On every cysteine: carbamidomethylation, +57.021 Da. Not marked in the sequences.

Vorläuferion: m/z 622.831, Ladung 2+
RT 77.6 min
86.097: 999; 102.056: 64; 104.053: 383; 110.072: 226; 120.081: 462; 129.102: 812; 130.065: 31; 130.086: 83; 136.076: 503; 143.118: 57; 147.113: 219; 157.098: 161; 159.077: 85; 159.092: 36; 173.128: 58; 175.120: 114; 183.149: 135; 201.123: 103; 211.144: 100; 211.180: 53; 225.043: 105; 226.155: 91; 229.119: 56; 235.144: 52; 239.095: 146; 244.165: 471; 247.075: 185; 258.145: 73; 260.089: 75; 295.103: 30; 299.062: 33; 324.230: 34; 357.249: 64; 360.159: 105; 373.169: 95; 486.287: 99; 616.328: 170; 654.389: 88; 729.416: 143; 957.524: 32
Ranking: {"GVMDLLSGDLPK": "99%"}
PTMs: none
Theoretical neutral mass: 1243.6482 Da
Intensity explained: 68%
Measured neutral mass: 1243.647 Da
Order not fixed by the main ion series: G1-V2, D4-L5, S7-D9
Ion assignments:
86.097: 999 = Imm-L/I; 102.056: 64 = n/a; 104.053: 383 = Imm-M; 110.072: 226 = n/a; 120.081: 462 = n/a; 129.102: 812 = a2; 130.065: 31 = n/a; 130.086: 83 = y1-NH3; 136.076: 503 = n/a; 143.118: 57 = n/a; 147.113: 219 = y1; 157.098: 161 = b2; 159.077: 85 = n/a; 159.092: 36 = n/a; 173.128: 58 = int(LS-CO); 175.120: 114 = n/a; 183.149: 135 = int(LP-CO); 201.123: 103 = int(LS); 211.144: 100 = int(LP); 211.180: 53 = n/a; 225.043: 105 = n/a; 226.155: 91 = y2-H2O; 229.119: 56 = int(DL); 235.144: 52 = n/a; 239.095: 146 = n/a; 244.165: 471 = y2; 247.075: 185 = int(MD); 258.145: 73 = int(LSG); 260.089: 75 = int(SGD); 295.103: 30 = n/a; 299.062: 33 = n/a; 324.230: 34 = n/a; 357.249: 64 = y3; 360.159: 105 = int(MDL); 373.169: 95 = int(LSGD); 486.287: 99 = n/a; 616.328: 170 = y6; 654.389: 88 = n/a; 729.416: 143 = y7; 957.524: 32 = y9

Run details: Sample: Arabidopsis thaliana. Conditions of this sample: strain: Col-0; material: roots; treatment: naphthyl acetic acid; dose: 5 µM; time: 3 days after treatment (17 days growth); medium: 0.3x Murashige and Skoog, 1% sucrose, liquid; extract: anti-GFP co-immunoprecipitation of crosslinked microsomes. For digestion, trypsin was used. Recorded on Q Exactive.